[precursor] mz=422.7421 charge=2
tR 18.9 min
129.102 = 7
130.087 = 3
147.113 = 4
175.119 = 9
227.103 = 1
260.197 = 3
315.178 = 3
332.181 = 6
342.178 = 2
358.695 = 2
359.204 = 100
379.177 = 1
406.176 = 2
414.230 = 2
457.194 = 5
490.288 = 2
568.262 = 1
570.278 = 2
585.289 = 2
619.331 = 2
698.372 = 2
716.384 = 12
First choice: KPETEIK [confident]
Chemical formula: C37H65N9O13
Matched intensity: 28%
Bond coverage: 5 of 6
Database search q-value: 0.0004
Observed mass: 843.470 Da
Identified fragments: {"129.102": "y1-H2O", "130.087": "y1-NH3", "147.113": "y1", "260.197": "y2", "358.695": "y6^2", "414.230": "prec-NH3^2", "457.194": "int PETE", "490.288": "y4", "568.262": "b5-NH3", "570.278": "int PETEI", "585.289": "b5", "619.331": "y5", "698.372": "b6", "716.384": "y6"}

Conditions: Source organism: Arabidopsis thaliana. Recorded for this sample: strain: Col-0; material: seedlings, 7-day-old; extract: streptavidin pull-down of biotinylated proteins, on-bead trypsin digest. The protease used was trypsin. MS/MS on Orbitrap Exploris 480, fragmentation by HCD.